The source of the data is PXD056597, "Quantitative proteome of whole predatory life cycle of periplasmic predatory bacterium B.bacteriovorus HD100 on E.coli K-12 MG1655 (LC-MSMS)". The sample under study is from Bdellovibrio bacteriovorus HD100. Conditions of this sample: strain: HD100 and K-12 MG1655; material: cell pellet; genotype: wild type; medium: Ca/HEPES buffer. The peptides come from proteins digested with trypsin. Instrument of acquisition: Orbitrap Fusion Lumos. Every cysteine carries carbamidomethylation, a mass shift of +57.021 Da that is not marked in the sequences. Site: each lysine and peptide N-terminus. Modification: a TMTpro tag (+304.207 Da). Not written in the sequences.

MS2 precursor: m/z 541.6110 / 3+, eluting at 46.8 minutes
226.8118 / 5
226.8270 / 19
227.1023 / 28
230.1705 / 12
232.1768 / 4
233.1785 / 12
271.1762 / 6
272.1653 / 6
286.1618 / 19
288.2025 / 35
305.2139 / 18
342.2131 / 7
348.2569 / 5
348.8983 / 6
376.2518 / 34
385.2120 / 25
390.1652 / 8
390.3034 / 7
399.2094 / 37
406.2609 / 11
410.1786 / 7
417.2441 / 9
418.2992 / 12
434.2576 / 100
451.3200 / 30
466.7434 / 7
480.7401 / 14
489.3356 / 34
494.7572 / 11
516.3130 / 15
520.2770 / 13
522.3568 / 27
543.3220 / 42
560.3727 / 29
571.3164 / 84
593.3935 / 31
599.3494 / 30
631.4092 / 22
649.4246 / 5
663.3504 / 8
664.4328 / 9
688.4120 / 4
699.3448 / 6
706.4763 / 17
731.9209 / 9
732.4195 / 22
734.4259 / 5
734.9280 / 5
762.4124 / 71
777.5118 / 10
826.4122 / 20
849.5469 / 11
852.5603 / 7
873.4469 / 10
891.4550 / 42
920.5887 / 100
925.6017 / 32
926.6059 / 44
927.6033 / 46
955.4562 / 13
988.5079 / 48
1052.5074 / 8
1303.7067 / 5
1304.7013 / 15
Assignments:
288.2025: y2+
417.2441: y3+
516.3130: y4+
663.3504: y5+
826.4122: y6+
955.4562: y7+
1052.5074: y8+
434.2576: b1+
571.3164: b2+
286.1618: b2++
399.2094: b4++
480.7401: b5++
271.1762: y2-NH3+
599.3494: y5-CH4SO+
762.4124: y6-CH4SO+
891.4550: y7-CH4SO+
988.5079: y8-CH4SO+
406.2609: a1+
543.3220: a2+
520.2770: parent-CH4SO+++
390.1652: PEY internal
305.2139: cleaved tag
Possible sequences:
- EHPEYM(ox)VELR [99%]
Mods: oxidation on M6 | Monoisotopic mass: 1621.8095 Da | Share of listed intensity explained: 47% | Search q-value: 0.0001